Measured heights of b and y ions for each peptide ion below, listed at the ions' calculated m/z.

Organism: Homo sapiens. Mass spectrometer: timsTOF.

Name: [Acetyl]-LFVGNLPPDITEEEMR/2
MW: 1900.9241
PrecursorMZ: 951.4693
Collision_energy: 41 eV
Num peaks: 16
303.17 876 b2
402.24 549 b3
435.20 508 y3
459.26 328 b4
573.30 303 b5
686.39 999 b6
783.44 631 b7
794.33 360 y6
907.42 639 y7
1022.45 377 y8
1108.60 377 b10
1119.50 655 y9
1216.55 941 y10
1329.64 246 y11
1443.68 786 y12
1500.70 631 y13

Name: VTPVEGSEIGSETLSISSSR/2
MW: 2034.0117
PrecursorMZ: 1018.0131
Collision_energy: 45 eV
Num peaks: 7
349.18 903 y3
583.31 999 b6
670.34 648 b7
799.38 521 b8
850.46 712 y8
1123.56 372 y11
1236.64 733 y12

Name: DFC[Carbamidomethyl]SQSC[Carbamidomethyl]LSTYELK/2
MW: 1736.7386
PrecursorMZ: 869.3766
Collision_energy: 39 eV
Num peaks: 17
260.20 280 y2
389.24 454 y3
423.13 999 b3
510.17 261 b4
552.30 483 y4
638.22 444 b5
653.35 319 y5
725.26 111 b6
740.38 376 y6
853.47 396 y7
885.29 299 b7
998.37 227 b8
1013.50 488 y8
1085.40 517 b9
1100.53 526 y9
1228.59 203 y10
1315.62 208 y11